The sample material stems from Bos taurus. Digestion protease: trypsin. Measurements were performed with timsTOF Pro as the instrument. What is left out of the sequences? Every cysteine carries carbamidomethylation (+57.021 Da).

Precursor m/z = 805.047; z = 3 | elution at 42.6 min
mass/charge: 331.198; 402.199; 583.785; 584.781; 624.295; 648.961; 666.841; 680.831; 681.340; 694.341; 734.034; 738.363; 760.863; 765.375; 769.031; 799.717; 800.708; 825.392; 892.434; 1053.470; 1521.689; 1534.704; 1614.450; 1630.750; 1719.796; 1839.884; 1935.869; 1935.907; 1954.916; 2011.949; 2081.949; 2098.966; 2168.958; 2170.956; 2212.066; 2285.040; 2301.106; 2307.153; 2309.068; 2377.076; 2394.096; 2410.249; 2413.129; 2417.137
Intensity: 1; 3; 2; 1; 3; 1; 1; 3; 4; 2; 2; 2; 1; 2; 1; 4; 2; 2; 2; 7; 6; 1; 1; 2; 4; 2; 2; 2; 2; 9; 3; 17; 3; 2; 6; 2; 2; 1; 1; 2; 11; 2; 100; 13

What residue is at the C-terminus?
That is lysine (K).

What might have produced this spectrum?
NSLSGDGNSKSSLICQATDFSPK
Confidence: very strong

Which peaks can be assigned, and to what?
precursor	2413.129
y20	2098.966
y19	2011.949
y9	1053.470
y21	2212.066
b17	1719.796
y20-NH3	2081.949
b4	402.199
b13^2+	624.295
b14^2+	680.831
y7	765.375
y17	1839.884
b19	1935.869
y18	1954.916
y10^2+	583.785
b16-H2O	1630.750
y6	694.341
y3	331.198
b15^2+	760.863